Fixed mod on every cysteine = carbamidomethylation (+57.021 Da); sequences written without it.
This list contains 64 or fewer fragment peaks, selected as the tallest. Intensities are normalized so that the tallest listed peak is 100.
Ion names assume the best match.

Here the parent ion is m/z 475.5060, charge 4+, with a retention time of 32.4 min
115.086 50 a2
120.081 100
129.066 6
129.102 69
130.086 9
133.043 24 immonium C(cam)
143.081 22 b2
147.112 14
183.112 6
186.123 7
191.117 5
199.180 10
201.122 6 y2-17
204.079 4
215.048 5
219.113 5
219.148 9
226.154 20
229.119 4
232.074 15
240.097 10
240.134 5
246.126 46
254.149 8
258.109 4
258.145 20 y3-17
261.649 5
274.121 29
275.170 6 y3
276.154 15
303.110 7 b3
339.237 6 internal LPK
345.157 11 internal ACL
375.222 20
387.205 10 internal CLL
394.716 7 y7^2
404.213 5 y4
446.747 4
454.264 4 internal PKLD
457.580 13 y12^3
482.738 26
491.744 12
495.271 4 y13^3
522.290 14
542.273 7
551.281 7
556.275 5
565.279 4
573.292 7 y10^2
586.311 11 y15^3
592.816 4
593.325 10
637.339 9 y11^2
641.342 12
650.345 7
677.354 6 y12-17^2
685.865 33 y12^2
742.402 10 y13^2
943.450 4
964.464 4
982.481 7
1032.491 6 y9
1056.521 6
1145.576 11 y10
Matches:
- AACLLPKLDELRDEGKA (0.99)
Formula: C81H139N23O27S | Precursor mass error: +0.9 ppm | Share of listed intensity explained: 34% | Bonds covered: 10 of 16 | Taxon: Homo sapiens | Stretches of unproven order: D9-E10, L11-D13, G15-A17

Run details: The biological material was derived from Homo sapiens. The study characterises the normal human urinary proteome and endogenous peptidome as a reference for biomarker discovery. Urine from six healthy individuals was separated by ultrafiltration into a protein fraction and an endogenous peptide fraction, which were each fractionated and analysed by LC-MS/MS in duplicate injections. Experimental condition: material: urine; clinical group: healthy; extract: protein fraction (ultrafiltration retentate, digested); fraction: fraction 7-9; method: LC-MS/MS, Q Exactive. For these spectra the fragmentation method was HCD.